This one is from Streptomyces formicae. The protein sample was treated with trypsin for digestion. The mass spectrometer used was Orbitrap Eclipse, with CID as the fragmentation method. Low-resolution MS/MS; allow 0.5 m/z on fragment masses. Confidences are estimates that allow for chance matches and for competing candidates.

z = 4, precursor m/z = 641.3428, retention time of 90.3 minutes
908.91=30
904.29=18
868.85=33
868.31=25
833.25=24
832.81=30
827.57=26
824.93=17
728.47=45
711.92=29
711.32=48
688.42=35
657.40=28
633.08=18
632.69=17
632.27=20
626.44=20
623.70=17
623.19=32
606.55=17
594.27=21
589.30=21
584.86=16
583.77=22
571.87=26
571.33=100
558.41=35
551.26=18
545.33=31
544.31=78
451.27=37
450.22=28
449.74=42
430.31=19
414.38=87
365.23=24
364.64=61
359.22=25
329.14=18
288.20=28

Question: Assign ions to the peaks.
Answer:
544.31,y5
711.32,y14++
728.47,b5
688.42,b11++
558.41,b3
868.85,y17++
545.33,y5 13C
832.81,y16++
657.40,b4
288.20,y2
827.57,b6
359.22,y3
594.27,y12++
430.31,y4
904.29,b16++

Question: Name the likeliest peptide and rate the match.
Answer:
- [+304.2071]-GPVVAVANEFSGSDGDIVNAAIR [almost certain]